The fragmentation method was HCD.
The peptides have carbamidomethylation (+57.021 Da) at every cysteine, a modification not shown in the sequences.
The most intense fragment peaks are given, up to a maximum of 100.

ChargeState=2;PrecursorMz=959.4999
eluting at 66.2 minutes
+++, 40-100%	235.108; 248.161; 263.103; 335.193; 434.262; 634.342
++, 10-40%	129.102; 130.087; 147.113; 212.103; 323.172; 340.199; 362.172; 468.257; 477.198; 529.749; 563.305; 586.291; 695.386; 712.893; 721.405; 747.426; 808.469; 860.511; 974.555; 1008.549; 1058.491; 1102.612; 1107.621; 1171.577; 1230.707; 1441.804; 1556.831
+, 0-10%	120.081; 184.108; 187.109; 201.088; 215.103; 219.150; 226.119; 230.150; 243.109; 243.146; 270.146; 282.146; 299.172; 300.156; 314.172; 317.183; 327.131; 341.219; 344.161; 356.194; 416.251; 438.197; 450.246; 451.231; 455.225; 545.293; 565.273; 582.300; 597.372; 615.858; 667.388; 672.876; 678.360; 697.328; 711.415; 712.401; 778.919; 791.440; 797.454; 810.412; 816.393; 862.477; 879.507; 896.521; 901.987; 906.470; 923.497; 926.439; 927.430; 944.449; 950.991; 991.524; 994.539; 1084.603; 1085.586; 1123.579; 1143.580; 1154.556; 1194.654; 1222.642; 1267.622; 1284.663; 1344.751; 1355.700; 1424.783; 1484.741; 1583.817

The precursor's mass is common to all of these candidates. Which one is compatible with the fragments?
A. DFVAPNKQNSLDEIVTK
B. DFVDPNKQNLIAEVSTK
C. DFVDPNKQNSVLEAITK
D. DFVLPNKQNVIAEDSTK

Which one? B, DFVDPNKQNLIAEVSTK.

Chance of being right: 0.99
Annotation: 235.108 (a2+) | 263.103 (b2+) | 335.193 (y3+) | 634.342 (y6+) | 434.262 (y4+) | 248.161 (y2+) | 721.405 (y13++) | 1441.804 (y13+) | 340.199 (PNK internal) | 147.113 (y1+) | 129.102 (y1-H2O+) | 212.103 (PN internal) | 1102.612 (y10+) | 974.555 (y9+) | 747.426 (y7+) | 563.305 (y5+) | 362.172 (b3+) | 1171.577 (b10+) | 695.386 (PNKQNL internal) | 1058.491 (b9+) | 477.198 (b4+) | 586.291 (b10++) | 130.087 (y1-NH3+) | 860.511 (y8+) | 1556.831 (y14+) | 712.893 (y13-NH3++) | 529.749 (b9++) | 468.257 (PNKQ internal) | 1230.707 (y11+) | 944.449 (b8+) | 582.300 (PNKQN internal) | 1085.586 (y10-NH3+) | 230.150 (y2-H2O+) | 455.225 (DPNK internal) | 615.858 (y11++) | 201.088 (AE internal) | 778.919 (y14++) | 1284.663 (b11+) | 1344.751 (y12+) | 300.156 (AEV internal) | 243.146 (NK internal) | 950.991 (precursor-NH3++) | 282.146 (AEV-H2O internal) | 1484.741 (b13+) | 545.293 (y5-H2O+) | 344.161 (b3-H2O+) | 356.194 (QNL internal) | 317.183 (y3-H2O+) | 314.172 (IAE internal) | 1424.783 (y13-NH3+) | 926.439 (b8-H2O+) | 187.109 (VS internal) | 672.876 (y12++) | 1355.700 (b12+) | 416.251 (y4-H2O+) | 327.131 (DPN internal) | 184.108 (PN-CO internal) | 243.109 (QN internal) | 215.103 (VD internal) | 901.987 (y16++) | 712.401 (y13-H2O++) | 341.219 (NLI internal) | 1583.817 (b14+) | 816.393 (b7+) | 120.081 (imm(F)) | 1143.580 (a10+) | 1154.556 (b10-NH3+) | 927.430 (b8-NH3+) | 1084.603 (y10-H2O+)